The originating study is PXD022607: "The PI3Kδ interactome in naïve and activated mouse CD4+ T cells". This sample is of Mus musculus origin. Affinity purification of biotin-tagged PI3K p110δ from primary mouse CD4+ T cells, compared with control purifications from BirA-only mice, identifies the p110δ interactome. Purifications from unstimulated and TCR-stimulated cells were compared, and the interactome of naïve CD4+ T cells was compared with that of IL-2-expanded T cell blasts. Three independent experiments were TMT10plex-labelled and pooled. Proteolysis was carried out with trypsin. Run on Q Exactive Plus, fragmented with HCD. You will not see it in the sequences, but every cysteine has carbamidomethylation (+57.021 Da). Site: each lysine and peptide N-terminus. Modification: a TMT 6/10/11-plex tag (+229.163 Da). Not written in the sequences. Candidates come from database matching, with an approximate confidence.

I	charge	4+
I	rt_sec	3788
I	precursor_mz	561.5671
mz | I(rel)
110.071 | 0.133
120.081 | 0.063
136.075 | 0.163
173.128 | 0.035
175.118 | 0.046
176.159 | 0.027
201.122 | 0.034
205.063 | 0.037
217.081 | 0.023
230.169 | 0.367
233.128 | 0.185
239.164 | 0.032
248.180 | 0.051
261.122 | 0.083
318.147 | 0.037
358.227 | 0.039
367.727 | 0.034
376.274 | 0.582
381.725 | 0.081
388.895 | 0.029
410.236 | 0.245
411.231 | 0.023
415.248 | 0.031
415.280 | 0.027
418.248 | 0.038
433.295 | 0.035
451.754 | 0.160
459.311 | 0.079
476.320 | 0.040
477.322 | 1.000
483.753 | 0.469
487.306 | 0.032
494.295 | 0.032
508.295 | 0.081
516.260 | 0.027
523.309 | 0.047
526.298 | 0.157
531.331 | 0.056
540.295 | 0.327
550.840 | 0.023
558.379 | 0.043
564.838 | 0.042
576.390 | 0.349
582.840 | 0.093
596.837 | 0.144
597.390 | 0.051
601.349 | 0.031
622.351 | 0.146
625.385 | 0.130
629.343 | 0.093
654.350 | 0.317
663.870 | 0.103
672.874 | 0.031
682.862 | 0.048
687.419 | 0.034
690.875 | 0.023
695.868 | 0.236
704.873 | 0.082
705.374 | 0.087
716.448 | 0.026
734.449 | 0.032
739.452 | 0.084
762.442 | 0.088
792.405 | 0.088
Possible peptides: {"QGPLHGM[Oxidation]LINTPYVTK": "confident"}
Mods: oxidation on M7
Calculated monoisotopic mass: 2242.2550 Da
Mass error: -7.0 ppm
Explained intensity: 73%
Backbone bonds with an ion: 12 of 15
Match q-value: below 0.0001
Order not fixed by the main ion series: P3-L4, N10-P12
Fragment matches: 110.071 is Imm-H, 136.075 is Imm-Y, 173.128 is internal VT-CO, 201.122 is internal VT, 205.063 is internal GM[Oxidation], 230.169 is tag ion, 233.128 is internal PY-CO, 239.164 is y2++, 261.122 is internal PY, 318.147 is internal GM[Oxidation]L, 358.227 is b1, 376.274 is y1, 381.725 is b5++, 410.236 is b6++, 415.248 is b2, 459.311 is y2-H2O, 477.322 is y2, 483.753 is b7++, 494.295 is b3-H2O, 526.298 is y7++, 540.295 is b8++, 558.379 is y3-H2O, 576.390 is y3, 582.840 is y8++, 596.837 is b9++, 597.390 is a4, 625.385 is b4, 695.868 is b11-NH3++, 734.449 is a5, 739.452 is y4, 762.442 is b5